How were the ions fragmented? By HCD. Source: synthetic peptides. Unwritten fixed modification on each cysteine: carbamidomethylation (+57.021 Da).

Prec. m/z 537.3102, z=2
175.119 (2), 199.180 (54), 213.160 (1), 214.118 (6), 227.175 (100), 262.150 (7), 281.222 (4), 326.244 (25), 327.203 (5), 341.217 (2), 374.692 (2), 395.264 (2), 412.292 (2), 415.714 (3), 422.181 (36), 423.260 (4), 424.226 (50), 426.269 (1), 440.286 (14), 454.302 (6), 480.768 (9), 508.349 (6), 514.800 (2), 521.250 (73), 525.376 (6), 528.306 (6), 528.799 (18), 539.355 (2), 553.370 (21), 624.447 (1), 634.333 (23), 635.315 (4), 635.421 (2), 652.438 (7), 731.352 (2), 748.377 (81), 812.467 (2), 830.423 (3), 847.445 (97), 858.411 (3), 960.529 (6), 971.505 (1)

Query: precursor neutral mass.
Mass (neutral) 1072.606 Da, computed as (m/z − 1.00728) × 2.

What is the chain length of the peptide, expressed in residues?
9 residues in total.

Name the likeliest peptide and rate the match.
{"LLVNLVCSR": 0.99}

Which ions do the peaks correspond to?
175.12  y1
262.15  y2
422.18  y3
521.25  y4
634.33  y5
748.38  y6
374.69  y6 2+
847.45  y7
424.23  y7 2+
960.53  y8
480.77  y8 2+
227.18  b2
326.24  b3
440.29  b4
553.37  b5
652.44  b6
812.47  b7
731.35  y6-NH3
830.42  y7-NH3
415.71  y7-NH3 2+
423.26  b4-NH3
199.18  a2
412.29  a4
525.38  a5
624.45  a6
528.31  parent-H2O 2+
528.80  parent-NH3 2+
213.16  internal-LV
214.12  internal-VN
327.20  internal-LVN
426.27  internal-VNLV

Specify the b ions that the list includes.
b2, b3, b4, b5, b6 and b7.